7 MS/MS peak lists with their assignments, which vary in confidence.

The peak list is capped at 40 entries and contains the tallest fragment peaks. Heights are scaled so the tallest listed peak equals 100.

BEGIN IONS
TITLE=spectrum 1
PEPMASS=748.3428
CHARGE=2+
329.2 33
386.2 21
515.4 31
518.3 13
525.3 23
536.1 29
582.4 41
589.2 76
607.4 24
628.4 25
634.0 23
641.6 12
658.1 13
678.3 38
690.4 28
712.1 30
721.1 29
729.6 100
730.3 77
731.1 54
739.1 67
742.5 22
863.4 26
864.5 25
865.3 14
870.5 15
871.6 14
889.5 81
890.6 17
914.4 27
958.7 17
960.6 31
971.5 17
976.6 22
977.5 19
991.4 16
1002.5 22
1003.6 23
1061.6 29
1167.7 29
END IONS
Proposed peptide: [+27.9949]-YGWTAFC[+57.0215]GPVGPR
Certainty: medium
Matched peaks:
329.2	y3
518.3	b4-H2O
525.3	y5
536.1	b4
582.4	y6
589.2	b5-H2O
607.4	b5
739.1	precursor-H2O++
742.5	y7
889.5	y8
890.6	y8 13C
914.4	b7
960.6	y9
971.5	b8
1061.6	y10
1167.7	b10

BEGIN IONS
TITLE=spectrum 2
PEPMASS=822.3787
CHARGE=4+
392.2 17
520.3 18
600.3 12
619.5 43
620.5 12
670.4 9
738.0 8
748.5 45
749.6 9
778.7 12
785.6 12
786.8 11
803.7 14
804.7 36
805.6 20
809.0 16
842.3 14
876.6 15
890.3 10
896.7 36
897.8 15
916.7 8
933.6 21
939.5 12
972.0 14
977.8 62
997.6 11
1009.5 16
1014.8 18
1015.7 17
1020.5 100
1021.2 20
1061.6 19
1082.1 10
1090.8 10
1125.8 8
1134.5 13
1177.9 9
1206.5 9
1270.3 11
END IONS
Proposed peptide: unassigned

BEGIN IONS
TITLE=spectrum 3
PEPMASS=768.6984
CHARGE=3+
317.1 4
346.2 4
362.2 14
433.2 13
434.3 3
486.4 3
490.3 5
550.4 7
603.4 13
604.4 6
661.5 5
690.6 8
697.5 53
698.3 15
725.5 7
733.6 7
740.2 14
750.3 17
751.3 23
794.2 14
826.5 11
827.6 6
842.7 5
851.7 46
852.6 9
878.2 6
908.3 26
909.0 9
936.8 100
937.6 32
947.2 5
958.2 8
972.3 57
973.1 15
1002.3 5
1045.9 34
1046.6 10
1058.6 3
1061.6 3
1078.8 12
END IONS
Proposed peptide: DVFAGIDPDLDAQVEFGAFQK and a sodium ion in place of a proton (+21.982 Da), position not fixed by the fragments
Certainty: low
Matched peaks:
362.2	b3
433.2	b4
434.3	b4 13C
490.3	b5
550.4	y5
603.4	b6
604.4	b6 13C
690.6	b13++
697.5	y6
725.5	y13-H2O++
740.2	b14++ or b7
826.5	y7
827.6	y7 13C
851.7	y15++
878.2	b16++
908.3	y16++
936.8	y17++
972.3	y18++
1045.9	y19++

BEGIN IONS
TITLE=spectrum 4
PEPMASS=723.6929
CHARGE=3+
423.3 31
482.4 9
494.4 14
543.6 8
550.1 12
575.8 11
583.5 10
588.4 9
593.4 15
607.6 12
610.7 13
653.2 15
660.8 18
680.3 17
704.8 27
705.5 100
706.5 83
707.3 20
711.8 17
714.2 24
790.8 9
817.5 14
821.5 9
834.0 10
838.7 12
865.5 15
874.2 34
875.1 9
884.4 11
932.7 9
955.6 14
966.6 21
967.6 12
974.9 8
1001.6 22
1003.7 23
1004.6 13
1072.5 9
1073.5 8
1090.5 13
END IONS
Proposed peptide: ADLEM[+15.9949]QIE[+57.0215]SLTEELAYLK
Certainty: very low
Next best: [+57.0215]-ADLEM[+15.9949]QIESLTEELAYLK - very low; ADLE[+57.0215]M[+15.9949]QIESLTEELAYLK - very low; AD[+57.0215]LEM[+15.9949]QIESLTEELAYLK - very low
Matched peaks for the leading candidate:
423.3	y3
494.4	y4
593.4	b10-H2O++
607.6	y5
653.2	b11++
817.5	b7
838.7	b14++
865.5	y7
874.2	b15++
955.6	b16++
966.6	y8
967.6	y8 13C
1072.5	b9-H2O
1090.5	b9

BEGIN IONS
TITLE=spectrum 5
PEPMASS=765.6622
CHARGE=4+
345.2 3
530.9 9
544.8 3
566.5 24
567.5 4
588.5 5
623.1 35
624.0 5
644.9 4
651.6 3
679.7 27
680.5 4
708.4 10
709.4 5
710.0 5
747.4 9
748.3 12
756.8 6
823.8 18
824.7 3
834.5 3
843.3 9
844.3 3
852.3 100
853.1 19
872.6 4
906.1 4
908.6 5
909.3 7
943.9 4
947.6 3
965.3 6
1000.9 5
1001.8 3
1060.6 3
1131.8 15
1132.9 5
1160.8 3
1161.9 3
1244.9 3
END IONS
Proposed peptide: [+57.0215]-YKELQDIIAILGLDELSEEDRLTVAR
Certainty: low
Next best: YKE[+57.0215]LQDIIAILGLDELSEEDRLTVAR - very low; YKELQD[+57.0215]IIAILGLDELSEEDRLTVAR - very low; YK[+57.0215]ELQDIIAILGLDELSEEDRLTVAR - very low
Matched peaks for the leading candidate:
345.2	y3
530.9	b8++
544.8	y9++
566.5	b9++
588.5	y10++
623.1	b10++
644.9	y11++
679.7	b11++
708.4	b12++
823.8	y14++ or y22+++
843.3	y15-H2O++ or y15-NH3++
852.3	y15++
908.6	y16++
947.6	b7
965.3	y17++
1060.6	b8
1131.8	b9
1132.9	b9 13C

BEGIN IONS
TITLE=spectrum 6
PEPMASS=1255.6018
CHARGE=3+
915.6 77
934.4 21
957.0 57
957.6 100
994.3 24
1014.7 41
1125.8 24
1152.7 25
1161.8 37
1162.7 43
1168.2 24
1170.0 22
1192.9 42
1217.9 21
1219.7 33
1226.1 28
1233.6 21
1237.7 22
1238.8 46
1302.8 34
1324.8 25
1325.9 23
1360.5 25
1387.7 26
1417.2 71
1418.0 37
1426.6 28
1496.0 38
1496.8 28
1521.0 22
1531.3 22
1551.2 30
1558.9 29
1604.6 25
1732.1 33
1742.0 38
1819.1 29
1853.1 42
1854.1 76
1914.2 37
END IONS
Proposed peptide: EGVESFQGVLDGKYDDLPEQSFYM[+15.9949]VGGIEEVIAK
Certainty: low
Next best: EGVQSFQGVLDGKYDDLPEQ[+0.9840]SFYM[+15.9949]VGGIEEVIAK - very low
Matched peaks for the leading candidate:
915.6	y9
957.0	y17++
1014.7	y10
1161.8	y11
1302.8	b23++ or y23++
1324.8	y12
1325.9	y12 13C
1360.5	y24++
1558.9	y14
1853.1	b17

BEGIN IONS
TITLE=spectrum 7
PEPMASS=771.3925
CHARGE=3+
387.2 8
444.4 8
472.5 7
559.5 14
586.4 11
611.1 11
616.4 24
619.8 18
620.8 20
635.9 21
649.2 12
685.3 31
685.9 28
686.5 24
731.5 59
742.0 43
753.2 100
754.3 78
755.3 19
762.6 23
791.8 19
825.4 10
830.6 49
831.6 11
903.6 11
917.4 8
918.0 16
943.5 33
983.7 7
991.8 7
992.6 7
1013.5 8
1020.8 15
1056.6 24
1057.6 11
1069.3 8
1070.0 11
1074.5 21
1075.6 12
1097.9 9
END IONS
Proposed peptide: M[+15.9949]PTFFE[+57.0215]TFPVVLVDGDGIVR
Certainty: very low
Next best: [+57.0215]-M[+15.9949]PTFFETFPVVLVDGDGIVR - very low
Matched peaks for the leading candidate:
387.2	y3
444.4	y4
472.5	y9++
559.5	y5
611.1	y12-H2O++
616.4	y6
619.8	y12++
635.9	b10++
685.3	b11++
731.5	y7
742.0	b12++
791.8	b13++
830.6	y8
831.6	y8 13C
943.5	y9
1056.6	b8-H2O
1057.6	b8-H2O 13C
1074.5	b8
1075.6	b8 13C

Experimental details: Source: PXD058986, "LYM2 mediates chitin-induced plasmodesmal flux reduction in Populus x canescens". Organism of origin: Populus tremula x Populus alba. Protein cleavage by trypsin. Spectra were acquired on LTQ Orbitrap Velos. Fragment m/z values are accurate only to about 0.5.